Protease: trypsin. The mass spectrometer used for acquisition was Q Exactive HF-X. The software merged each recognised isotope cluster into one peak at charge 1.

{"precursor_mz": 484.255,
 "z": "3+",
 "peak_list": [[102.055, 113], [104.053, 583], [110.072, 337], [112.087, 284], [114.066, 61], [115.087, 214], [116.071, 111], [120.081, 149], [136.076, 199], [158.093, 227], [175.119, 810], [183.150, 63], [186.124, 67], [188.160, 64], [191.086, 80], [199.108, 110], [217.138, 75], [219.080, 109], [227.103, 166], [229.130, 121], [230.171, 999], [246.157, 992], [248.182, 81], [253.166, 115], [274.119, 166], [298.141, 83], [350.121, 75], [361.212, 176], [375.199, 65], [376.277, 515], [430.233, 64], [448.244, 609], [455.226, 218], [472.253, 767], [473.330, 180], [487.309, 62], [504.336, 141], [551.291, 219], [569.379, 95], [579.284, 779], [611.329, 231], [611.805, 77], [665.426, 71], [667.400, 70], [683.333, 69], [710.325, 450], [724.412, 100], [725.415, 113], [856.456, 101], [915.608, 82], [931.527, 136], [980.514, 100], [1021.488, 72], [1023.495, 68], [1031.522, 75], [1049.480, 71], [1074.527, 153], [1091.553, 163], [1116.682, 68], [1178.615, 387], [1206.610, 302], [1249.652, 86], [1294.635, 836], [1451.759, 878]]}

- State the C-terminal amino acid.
  Residue: arginine (R).

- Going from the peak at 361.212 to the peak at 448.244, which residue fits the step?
  The spacing of 87.032 matches serine (S), whose residue mass is 87.032.

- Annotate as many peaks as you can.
  y1 (175.12), y2 (246.16), y3 (375.20), y4 (472.25), b1 (361.21), b2 (448.24), b3 (579.28), b4 (710.33), y1-NH3 (158.09), y2-NH3 (229.13), y4-NH3 (455.23), y5-NH3 (611.33), y6-NH3 (724.41), b2-H2O (430.23), a3 (551.29), SM-CO internal (191.09), PE-CO internal (199.11), SM internal (219.08), PE internal (227.10), PEA internal (298.14), SMM internal (350.12), imm. E (102.06), imm. M (104.05), imm. R-NH3 (112.09), cleaved tag (230.17)

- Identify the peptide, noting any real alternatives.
  [+229.1629]-MSMMIRPEAR, very high, 99%